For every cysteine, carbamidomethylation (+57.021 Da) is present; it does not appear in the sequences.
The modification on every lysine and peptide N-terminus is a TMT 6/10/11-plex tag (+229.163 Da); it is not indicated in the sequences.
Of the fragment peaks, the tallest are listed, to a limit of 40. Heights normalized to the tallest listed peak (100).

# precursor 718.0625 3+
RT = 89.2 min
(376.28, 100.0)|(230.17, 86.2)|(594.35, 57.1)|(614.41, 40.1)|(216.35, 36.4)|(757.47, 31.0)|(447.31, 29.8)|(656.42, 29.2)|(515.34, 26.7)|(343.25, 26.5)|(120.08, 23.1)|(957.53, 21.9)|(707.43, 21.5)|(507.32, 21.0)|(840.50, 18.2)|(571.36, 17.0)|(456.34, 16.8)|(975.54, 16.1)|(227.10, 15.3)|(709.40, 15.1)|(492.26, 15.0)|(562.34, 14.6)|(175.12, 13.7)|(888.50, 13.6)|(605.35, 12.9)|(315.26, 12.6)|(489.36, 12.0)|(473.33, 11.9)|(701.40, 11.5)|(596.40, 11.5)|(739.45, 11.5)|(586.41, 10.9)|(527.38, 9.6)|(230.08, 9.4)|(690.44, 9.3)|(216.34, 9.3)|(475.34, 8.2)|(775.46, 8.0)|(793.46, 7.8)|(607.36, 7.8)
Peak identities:
376.28: y1
507.32: y2
594.35: y3
707.43: y4
343.25: b1
456.34: b2
527.38: b3
656.42: b4
757.47: b5
888.50: b6
975.54: b7
739.45: b5-H2O
957.53: b7-H2O
315.26: a1
230.08: int ND
230.17: cleaved tag
Possible peptides:
#1 ILAETMSINDQLSMK 0.99
Mods: only the fixed ones; Molecular formula: C87[13C]8H164N20[15N]2O29S2; Calculated mass: 2151.1685 Da; Error: -1.3 ppm; Intensity explained: 56%; Bond coverage: 11 of 14; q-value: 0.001; Source protein: Paramyosin (A0A286QYA2); Precursor neutral mass: 2151.166 Da; Residues the ladder does not order: I8-Q11

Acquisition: Sample from Haliotis discus hannai. Sample conditions: run type: fraction series; material: cerebral ganglion; time of day: 00:00 (group D) and 12:00 (group L) mixed in TMT set. Proteins were digested with trypsin. Spectra were acquired by HCD fragmentation; the instrument was LTQ FT.